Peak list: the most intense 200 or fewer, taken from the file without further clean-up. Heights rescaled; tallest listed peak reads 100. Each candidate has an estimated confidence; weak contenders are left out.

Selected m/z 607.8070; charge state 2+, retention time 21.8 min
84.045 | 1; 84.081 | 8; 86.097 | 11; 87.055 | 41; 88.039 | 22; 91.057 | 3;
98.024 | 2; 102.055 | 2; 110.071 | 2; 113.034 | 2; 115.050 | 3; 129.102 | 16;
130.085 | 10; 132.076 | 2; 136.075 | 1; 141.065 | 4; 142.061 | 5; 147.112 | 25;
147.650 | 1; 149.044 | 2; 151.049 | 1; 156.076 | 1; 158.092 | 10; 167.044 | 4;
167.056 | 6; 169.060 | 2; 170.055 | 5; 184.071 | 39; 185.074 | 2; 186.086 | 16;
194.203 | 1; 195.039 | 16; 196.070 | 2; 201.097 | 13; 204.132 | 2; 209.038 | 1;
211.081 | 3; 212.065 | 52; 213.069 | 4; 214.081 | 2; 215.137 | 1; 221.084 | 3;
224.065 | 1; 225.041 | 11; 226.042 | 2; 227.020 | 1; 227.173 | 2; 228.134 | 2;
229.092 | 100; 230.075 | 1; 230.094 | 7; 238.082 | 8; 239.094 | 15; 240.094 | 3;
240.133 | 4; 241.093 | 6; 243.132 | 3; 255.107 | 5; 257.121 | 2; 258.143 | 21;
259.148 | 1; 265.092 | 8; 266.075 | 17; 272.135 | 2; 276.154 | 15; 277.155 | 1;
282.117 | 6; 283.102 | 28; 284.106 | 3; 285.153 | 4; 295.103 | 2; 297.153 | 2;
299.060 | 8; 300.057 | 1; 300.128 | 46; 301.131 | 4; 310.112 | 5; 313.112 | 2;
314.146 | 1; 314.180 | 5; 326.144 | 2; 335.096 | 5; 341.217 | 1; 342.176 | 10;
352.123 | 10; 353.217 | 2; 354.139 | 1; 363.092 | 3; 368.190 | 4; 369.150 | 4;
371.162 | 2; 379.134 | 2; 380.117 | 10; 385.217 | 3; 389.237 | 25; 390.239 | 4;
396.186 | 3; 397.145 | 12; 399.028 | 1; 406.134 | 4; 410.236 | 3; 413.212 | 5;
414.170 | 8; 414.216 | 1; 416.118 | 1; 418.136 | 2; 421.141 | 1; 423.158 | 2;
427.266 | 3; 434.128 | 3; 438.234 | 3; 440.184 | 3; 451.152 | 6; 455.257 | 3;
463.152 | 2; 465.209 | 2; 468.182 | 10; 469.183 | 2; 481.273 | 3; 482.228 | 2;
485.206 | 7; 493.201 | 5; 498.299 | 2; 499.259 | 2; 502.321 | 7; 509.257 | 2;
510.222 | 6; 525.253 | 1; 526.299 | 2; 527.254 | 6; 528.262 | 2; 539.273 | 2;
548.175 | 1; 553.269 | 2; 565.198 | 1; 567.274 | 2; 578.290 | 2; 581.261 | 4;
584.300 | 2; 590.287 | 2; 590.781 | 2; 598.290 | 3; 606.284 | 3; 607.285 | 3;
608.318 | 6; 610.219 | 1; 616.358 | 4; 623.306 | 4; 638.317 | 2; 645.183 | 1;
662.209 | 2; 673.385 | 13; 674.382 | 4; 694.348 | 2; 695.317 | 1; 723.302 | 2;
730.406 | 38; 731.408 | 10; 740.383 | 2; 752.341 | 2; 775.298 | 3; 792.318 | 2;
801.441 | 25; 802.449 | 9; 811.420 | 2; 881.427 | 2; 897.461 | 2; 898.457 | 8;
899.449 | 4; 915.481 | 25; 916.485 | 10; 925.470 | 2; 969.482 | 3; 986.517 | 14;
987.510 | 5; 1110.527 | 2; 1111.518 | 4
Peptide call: NNANAGGNILEK (confidence 0.99)
Molecular formula: C49H83N17O19; Precursor mass error: -4.7 ppm; Explained intensity: 61%; Protein match: Cation efflux system protein CzcA (czcA, A0A0K2GDU9); Protein's organism: Nitrospira moscoviensis; Order not fixed by the main ion series: none
Interpreted peaks: 84.045 -> E-H2O immonium, 84.081 -> K-NH3 immonium, 86.097 -> L/I immonium, 87.055 -> a1+, 102.055 -> E immonium, 115.050 -> GG internal, 129.102 -> y1-H2O+, 130.085 -> y1-NH3+, 147.112 -> y1+, 158.092 -> NA-CO internal, 186.086 -> NA internal, 201.097 -> a2+, 211.081 -> b2-H2O+, 212.065 -> b2-NH3+, 213.069 -> b2-NH3+ 13C, 215.137 -> LE-CO internal, 227.173 -> IL internal, 228.134 -> NI internal, 229.092 -> b2+, 230.094 -> b2+ 13C, 243.132 -> LE internal, 257.121 -> ANA internal, 258.143 -> y2-H2O+, 259.148 -> y2-H2O+ 13C, 272.135 -> a3+, 276.154 -> y2+, 277.155 -> y2+ 13C, 282.117 -> b3-H2O+, 283.102 -> b3-NH3+, 284.106 -> b3-NH3+ 13C, 285.153 -> GNI internal, 300.128 -> b3+, 301.131 -> b3+ 13C, 314.146 -> ANAG internal, 341.217 -> NIL internal, 342.176 -> GGNI internal, 371.162 -> NANA internal, 389.237 -> y3+, 390.239 -> y3+ 13C, 397.145 -> b4-NH3+, 414.170 -> b4+, 468.182 -> b5-NH3+, 469.183 -> b5-NH3+ 13C, 485.206 -> b5+, 502.321 -> y4+, 616.358 -> y5+, 673.385 -> y6+, 730.406 -> y7+, 731.408 -> y7+ 13C, 801.441 -> y8+, 802.449 -> y8+ 13C, 898.457 -> y9-NH3+, 915.481 -> y9+, 916.485 -> y9+ 13C, 986.517 -> y10+

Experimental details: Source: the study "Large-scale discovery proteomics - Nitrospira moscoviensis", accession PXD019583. organism=Nitrospira moscoviensis. Experimental condition: run type: fraction series; strain: M-1; genome: NZ_CP011801.1; material: cells; medium: NOB mineral salts medium with nitrite; setting: membrane bioreactor, steady state; extract: soluble protein fraction, high pH reversed-phase fractionated; fraction: high pH fraction 2. Protease for the digest: trypsin. These spectra were measured on Q Exactive.